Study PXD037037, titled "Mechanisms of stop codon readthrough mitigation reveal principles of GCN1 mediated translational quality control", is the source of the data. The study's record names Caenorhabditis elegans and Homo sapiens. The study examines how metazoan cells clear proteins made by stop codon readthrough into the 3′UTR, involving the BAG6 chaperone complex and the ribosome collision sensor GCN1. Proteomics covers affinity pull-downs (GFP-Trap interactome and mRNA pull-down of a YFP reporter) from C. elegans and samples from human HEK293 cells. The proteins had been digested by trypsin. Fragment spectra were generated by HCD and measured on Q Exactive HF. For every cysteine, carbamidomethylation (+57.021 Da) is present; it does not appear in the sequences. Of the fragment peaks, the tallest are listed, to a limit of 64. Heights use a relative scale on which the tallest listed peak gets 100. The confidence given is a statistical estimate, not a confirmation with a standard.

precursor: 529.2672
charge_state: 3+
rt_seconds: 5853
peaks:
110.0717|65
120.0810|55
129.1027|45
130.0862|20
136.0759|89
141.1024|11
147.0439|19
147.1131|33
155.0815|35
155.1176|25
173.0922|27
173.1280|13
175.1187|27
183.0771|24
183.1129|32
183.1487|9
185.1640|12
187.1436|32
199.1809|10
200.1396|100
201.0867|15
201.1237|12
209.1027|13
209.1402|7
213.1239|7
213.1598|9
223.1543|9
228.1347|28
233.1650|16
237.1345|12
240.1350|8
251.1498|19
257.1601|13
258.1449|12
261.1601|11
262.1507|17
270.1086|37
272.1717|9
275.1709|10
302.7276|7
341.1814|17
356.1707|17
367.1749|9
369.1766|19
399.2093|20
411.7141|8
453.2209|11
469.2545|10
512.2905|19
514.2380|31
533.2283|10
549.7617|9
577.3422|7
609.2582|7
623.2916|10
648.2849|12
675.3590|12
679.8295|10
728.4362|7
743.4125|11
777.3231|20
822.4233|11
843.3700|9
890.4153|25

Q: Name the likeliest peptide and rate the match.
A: NLLFAHLEEDEQK
Certainty: 0.99

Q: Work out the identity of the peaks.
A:
  110.0717 imm H
  120.0810 imm F
  129.1027 y1-H2O
  130.0862 y1-NH3
  147.1131 y1
  200.1396 a2
  228.1347 b2
  257.1601 y2-H2O
  258.1449 y2-NH3
  275.1709 y2
  356.1707 int(FAH)
  469.2545 int(LFAH)
  514.2380 y8++
  549.7617 y9++
  623.2916 y10++
  648.2849 y5
  679.8295 y11++
  777.3231 y6
  890.4153 y7

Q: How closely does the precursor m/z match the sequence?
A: Theoretical m/z = 529.2667, thus error = +0.9 ppm.